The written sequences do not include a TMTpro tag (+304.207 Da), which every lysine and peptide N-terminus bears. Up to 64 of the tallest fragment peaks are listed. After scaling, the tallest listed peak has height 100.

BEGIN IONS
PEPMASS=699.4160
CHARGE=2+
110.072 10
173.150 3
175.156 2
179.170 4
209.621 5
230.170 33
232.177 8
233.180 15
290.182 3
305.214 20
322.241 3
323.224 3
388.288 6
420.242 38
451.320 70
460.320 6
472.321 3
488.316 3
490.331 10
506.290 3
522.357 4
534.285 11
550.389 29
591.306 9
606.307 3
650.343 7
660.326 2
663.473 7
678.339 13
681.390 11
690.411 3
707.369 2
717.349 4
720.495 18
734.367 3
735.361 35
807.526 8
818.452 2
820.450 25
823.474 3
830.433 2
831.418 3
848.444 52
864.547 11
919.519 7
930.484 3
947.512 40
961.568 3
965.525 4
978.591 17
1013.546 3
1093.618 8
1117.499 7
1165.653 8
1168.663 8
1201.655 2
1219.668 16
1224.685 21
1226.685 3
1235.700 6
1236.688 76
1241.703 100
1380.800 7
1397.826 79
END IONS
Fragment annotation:
mz,ion
305.214,whole tag
420.242,b(1)
451.320,y(1)
506.290,a(2)
534.285,b(2)
550.389,y(2)
591.306,b(3)
650.343,a(4)
660.326,b(4)-H2O
663.473,y(3)
678.339,b(4)
690.411,prec-H2O++
707.369,a(5)
717.349,b(5)-H2O
720.495,y(4)
735.361,b(5)
807.526,y(5)
820.450,a(6)
830.433,b(6)-H2O
831.418,b(6)-NH3
848.444,b(6)
864.547,y(6)
919.519,a(7)
930.484,b(7)-NH3
947.512,b(7)
961.568,y(7)-NH3
978.591,y(7)
1397.826,prec
Rank 1: DNGSGLVK, 0.99
Mods: only the fixed ones; Chemical formula: C48[13C]14H106N12[15N]4O19; Calculated monoisotopic mass: 1396.8171 Da; Intensity explained: 56%; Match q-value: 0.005; Peptide ends: one end was not made by the enzyme; Order not fixed by the main ion series: none

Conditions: Sampled organism(s): Homo sapiens. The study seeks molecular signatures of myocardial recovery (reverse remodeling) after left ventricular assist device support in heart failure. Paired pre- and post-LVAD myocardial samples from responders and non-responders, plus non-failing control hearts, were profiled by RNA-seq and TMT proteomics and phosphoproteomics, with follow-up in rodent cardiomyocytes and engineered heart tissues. The proteins had been digested by trypsin. Spectrometer: Q Exactive HF-X. Note that fragments of known charge are reported as if singly charged.